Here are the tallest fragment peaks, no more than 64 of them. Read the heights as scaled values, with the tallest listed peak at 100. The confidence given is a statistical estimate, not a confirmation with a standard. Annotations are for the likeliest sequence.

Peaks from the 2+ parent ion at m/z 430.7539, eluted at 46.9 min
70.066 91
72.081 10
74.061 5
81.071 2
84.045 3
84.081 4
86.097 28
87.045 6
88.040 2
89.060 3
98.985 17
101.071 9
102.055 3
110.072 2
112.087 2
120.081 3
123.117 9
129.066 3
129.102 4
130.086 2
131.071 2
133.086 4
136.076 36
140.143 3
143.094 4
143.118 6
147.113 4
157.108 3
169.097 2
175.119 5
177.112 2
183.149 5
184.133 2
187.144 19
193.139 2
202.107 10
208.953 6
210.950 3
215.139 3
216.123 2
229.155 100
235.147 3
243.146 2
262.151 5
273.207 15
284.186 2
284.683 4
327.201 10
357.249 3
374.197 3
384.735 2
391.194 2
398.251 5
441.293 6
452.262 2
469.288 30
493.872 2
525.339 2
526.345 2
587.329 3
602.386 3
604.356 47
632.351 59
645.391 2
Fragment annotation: 229.155 [y2], 398.251 [b3], 469.288 [b4], 235.147 [b4 2+], 632.351 [b5], 452.262 [b4-NH3], 441.293 [a4], 604.356 [a5], 70.066 [imm. P], 84.045 [imm. Q-NH3], 86.097 [imm. L/I], 101.071 [imm. Q], 112.087 [imm. R-NH3], 136.076 [imm. Y]
First choice: RQLAYPI (55%); or other (45%)
Precursor neutral mass: 859.493 Da

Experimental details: Proteins were proteolysed with trypsin. The fragmentation method was HCD, and the measurements were made on Q Exactive HF.